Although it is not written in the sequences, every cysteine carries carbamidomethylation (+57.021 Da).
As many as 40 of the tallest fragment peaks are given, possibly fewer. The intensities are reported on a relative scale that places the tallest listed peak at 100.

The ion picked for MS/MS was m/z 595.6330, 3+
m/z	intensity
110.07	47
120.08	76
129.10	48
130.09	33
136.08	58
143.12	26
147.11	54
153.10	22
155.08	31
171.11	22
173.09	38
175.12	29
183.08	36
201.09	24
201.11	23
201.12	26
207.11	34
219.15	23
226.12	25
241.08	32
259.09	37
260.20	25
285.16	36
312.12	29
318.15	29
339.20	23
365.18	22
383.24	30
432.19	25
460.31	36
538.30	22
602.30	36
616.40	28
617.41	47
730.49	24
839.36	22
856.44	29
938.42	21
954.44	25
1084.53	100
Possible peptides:
1. VAM[Oxidation]VNAVPMNMLDHVK (prob. 90%)
Elemental formula: C76H129N21O22S3
Mass error: -0.6 ppm
Intensity explained: 41%
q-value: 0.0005
Measured neutral mass: 1783.877 Da
Interpreted peaks:
110.07	47	Imm-H
120.08	76	n/a
129.10	48	y1-18
130.09	33	y1-17
136.08	58	n/a
143.12	26	a2
147.11	54	y1
153.10	22	b2-18
155.08	31	n/a
171.11	22	b2
173.09	38	n/a
175.12	29	n/a
183.08	36	n/a
201.09	24	n/a
201.11	23	n/a
201.12	26	n/a
207.11	34	n/a
219.15	23	n/a
226.12	25	n/a
241.08	32	n/a
259.09	37	n/a
260.20	25	n/a
285.16	36	int(VNA)
312.12	29	n/a
318.15	29	b3
339.20	23	n/a
365.18	22	n/a
383.24	30	y3
432.19	25	int(AM[Oxidation]VN)
460.31	36	n/a
538.30	22	b6-64
602.30	36	b6
616.40	28	n/a
617.41	47	n/a
730.49	24	n/a
839.36	22	n/a
856.44	29	y7
938.42	21	n/a
954.44	25	n/a
1084.53	100	y9

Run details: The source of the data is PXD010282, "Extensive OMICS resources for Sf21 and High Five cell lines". The study covers Spodoptera frugiperda and Trichoplusia ni. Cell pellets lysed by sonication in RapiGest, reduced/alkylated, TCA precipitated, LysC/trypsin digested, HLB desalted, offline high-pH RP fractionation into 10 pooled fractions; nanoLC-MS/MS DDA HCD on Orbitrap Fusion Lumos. Sample conditions: strain: Sf21; material: cells; extract: tryptic peptides, high pH reversed-phase prefractionated; method: MaxQuant Andromeda peak list, HCD FTMS. Digestion was done with trypsin. Peaks come from MaxQuant's processed lists, in which most multiply charged fragments are given as 1+.